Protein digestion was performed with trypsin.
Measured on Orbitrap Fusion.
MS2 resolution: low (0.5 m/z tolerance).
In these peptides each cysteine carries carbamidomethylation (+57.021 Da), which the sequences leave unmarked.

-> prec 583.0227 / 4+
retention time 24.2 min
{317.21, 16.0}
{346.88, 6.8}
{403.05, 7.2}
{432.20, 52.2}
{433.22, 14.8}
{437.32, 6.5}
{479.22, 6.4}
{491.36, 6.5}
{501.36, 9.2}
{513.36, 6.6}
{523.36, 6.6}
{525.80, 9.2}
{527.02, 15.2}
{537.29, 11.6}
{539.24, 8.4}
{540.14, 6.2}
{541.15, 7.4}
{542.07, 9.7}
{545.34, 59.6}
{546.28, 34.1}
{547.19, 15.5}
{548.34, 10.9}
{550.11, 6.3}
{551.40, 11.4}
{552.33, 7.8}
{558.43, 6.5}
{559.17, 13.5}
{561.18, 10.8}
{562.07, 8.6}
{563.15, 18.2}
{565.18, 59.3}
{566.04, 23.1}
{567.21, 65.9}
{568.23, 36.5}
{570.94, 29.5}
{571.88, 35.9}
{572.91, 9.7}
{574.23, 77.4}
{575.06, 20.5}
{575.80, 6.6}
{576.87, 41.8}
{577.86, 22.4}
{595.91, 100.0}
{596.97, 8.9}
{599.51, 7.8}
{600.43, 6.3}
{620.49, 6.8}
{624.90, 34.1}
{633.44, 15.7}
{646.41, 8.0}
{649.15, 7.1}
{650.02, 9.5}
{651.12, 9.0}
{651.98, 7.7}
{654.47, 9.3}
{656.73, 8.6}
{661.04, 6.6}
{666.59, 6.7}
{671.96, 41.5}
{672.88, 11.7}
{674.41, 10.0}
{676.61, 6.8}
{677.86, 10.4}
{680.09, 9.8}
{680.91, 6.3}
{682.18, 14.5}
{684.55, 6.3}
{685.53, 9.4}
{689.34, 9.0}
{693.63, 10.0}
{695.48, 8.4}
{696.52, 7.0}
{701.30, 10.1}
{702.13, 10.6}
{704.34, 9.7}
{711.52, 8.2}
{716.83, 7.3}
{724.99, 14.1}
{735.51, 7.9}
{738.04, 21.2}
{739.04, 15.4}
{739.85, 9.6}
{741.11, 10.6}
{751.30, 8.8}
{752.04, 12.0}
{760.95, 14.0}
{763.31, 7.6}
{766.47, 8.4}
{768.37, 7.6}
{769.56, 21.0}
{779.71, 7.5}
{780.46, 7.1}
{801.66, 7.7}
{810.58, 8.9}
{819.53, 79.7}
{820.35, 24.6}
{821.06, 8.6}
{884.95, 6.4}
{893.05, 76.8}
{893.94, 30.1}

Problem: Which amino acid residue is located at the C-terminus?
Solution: That is arginine (R).

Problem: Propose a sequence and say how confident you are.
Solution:
- LDNCHSTPIHVAEYM(ox)LDAAR (0.98)

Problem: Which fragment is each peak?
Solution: 317.21 = y3; 432.20 = y4; 433.22 = y4 isotope; 545.34 = y5; 595.91 = b15 3+; 646.41 = y11 2+; 671.96 = b17 3+; 738.04 = b13 2+; 751.30 = y13 2+; 819.53 = b14 2+; 893.05 = b15 2+

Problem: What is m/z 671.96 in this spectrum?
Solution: m/z 671.96 is b17 3+: the first 17 residues (LDNCHSTPIHVAEYMLD), charge 3+.